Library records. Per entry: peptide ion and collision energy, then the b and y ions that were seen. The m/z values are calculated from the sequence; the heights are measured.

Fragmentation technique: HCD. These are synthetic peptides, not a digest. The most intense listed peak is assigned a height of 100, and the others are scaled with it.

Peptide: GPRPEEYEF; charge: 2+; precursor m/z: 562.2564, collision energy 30
<pre>
166.086   100 = y1
295.129   6 = y2
311.183   13 = b3
333.664   9 = b6++
415.196   20 = b7++
458.192   1 = y3
479.717   26 = b8++
537.278   13 = b5
666.321   77 = b6
829.384   77 = b7
958.427   88 = b8
</pre>

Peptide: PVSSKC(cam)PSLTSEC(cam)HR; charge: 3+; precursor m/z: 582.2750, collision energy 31
<pre>
175.119   23 = y1
197.128   39 = b2
284.160   6 = b3
312.178   5 = y2
344.645   6 = y5++
395.169   20 = y6++
422.205   9 = b8++
472.209   17 = y3
478.747   5 = b9++
543.753   20 = y9++
572.787   26 = b11++
601.251   11 = y4
623.769   12 = y10++
687.816   11 = y11++
688.283   55 = y5
731.332   19 = y12++
774.848   100 = y13++
789.331   67 = y6
824.383   34 = y14++
843.403   7 = b8
989.447   11 = y8
1086.500   57 = y9
1246.530   13 = y10
</pre>

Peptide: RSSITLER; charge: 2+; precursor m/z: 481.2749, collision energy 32
<pre>
175.119   100 = y1
244.140   11 = b2
304.162   5 = y2
331.172   3 = b3
417.246   6 = y3
444.257   7 = b4
518.293   33 = y4
545.304   24 = b5
631.377   26 = y5
658.388   25 = b6
718.409   74 = y6
787.431   55 = b7
805.441   14 = y7
</pre>

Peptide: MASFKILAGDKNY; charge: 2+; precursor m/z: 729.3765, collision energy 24
<pre>
182.081   8 = y1
203.085   27 = b2
290.117   16 = b3
296.124   38 = y2
424.219   24 = y3
437.185   8 = b4
511.287   3 = y9++
539.246   5 = y4
565.280   16 = b5
581.818   18 = b11++
584.822   8 = y10++
596.267   33 = y5
628.338   39 = y11++
638.840   100 = b12++
663.856   19 = y12++
667.305   43 = y6
678.364   45 = b6
780.389   36 = y7
791.448   41 = b7
862.486   32 = b8
893.473   32 = y8
919.507   7 = b9
1021.568   15 = y9
1034.534   30 = b10
1162.629   26 = b11
1168.636   7 = y10
1255.668   11 = y11
1326.705   3 = y12
</pre>

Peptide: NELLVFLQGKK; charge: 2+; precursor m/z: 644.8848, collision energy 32
<pre>
147.113   6 = y1
244.093   100 = b2
275.208   3 = y2
332.229   15 = y3
357.177   93 = b3
410.258   3 = y7++
460.288   14 = y4
466.800   3 = y8++
470.261   19 = b4
523.342   10 = y9++
569.329   4 = b5
573.372   18 = y5
587.863   3 = y10++
716.398   2 = b6
720.440   56 = y6
819.509   71 = y7
829.482   2 = b7
932.593   61 = y8
1045.677   32 = y9
</pre>